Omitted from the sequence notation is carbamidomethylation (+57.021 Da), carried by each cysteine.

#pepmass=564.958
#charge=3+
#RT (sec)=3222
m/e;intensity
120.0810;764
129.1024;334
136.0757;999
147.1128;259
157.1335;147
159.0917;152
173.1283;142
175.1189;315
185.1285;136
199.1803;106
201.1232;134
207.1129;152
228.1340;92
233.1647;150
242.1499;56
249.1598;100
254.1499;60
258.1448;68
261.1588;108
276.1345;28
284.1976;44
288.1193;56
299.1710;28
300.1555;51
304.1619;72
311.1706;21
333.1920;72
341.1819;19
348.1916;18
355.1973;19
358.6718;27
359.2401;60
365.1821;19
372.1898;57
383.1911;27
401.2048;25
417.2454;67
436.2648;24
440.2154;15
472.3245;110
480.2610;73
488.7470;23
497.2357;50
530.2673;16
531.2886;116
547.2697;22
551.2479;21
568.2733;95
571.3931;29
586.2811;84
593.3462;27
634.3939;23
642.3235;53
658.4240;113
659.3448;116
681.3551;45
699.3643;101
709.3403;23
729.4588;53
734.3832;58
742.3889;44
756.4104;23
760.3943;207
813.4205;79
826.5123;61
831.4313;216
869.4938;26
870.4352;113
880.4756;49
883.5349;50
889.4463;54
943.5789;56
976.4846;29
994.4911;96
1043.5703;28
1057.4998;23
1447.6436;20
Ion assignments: y1 = 175.1189; y2 = 304.1619; y3 = 417.2454; y4 = 531.2886; y5 = 659.3448; y6 = 760.3943; y7 = 831.4313; y8 = 994.4911; b3 = 299.1710; b6 = 586.2811; b7 = 699.3643; y5-NH3 = 642.3235; y6-H2O = 742.3889; y6-NH3 2+ = 372.1898; y7-H2O = 813.4205; y8-H2O = 976.4846; y8-H2O 2+ = 488.7470; b4-NH3 = 383.1911; b5-H2O = 497.2357; b6-H2O = 568.2733; b7-H2O = 681.3551; int(TDA) = 288.1193; int(DAL) = 300.1555; int(ALY) = 348.1916; int(ITDA) = 401.2048; immonium Y = 136.0757
Sequences that fit:
* QGITDALYATQNLER (confidence 0.99)
Modified residues: none | Molecular formula: C72H117N21O26 | Calculated mass: 1691.8479 Da | Share of listed intensity explained: 41% | Cleavages seen: 10 of 14 | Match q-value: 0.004 | Precursor neutral mass: 1691.852 Da | Residues the ladder does not order: Q1-I3, T4-A6

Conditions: Digestion of the proteins employed trypsin. Source instrument: Q Exactive HF.